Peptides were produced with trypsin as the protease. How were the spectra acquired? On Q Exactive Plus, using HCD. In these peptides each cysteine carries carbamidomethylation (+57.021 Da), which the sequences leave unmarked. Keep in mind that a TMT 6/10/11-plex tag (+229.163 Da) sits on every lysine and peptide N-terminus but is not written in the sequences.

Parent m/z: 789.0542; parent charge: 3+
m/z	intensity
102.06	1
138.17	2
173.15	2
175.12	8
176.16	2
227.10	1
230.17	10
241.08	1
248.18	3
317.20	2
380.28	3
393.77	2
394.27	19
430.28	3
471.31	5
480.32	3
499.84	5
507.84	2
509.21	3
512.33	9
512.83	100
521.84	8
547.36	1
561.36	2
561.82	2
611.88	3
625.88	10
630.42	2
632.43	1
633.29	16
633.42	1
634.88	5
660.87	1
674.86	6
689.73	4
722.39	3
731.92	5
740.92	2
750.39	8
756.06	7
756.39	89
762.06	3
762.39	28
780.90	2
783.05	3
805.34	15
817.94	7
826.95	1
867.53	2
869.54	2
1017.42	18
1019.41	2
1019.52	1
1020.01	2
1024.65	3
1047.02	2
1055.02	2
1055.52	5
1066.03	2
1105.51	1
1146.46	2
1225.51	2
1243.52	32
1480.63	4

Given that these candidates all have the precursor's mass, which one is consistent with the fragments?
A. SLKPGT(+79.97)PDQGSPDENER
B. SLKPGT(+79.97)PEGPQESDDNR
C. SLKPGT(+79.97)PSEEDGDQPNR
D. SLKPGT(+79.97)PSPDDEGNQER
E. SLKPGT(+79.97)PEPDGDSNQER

Result: E, SLKPGT(+79.97)PEPDGDSNQER. The b and y ion matches total 8 for A, 11 for B, 8 for C, 8 for D and 14 for E.

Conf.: 0.99
Assigned peaks:
* 512.83 = b6-H3PO4++
* 756.39 = parent-H3PO4+++
* 1243.52 = y11
* 394.27 = b3++
* 1017.42 = y9
* 633.29 = y5
* 805.34 = y7
* 625.88 = b8-H3PO4++
* 230.17 = cleaved tag
* 175.12 = y1
* 817.94 = b12-H3PO4++
* 674.86 = b8++
* 731.92 = b10-H3PO4++
* 471.31 = b5++
* 1480.63 = y14-H3PO4
* 783.05 = parent-H2O+++
* 1024.65 = b6-H3PO4
* 509.21 = y9++
* 430.28 = b2
* 561.82 = b6++
* 317.20 = b1
* 1225.51 = y11-H2O
* 561.36 = b7-H3PO4++
* 780.90 = b10++
* 1146.46 = y10
* 227.10 = PE internal
* 102.06 = imm. E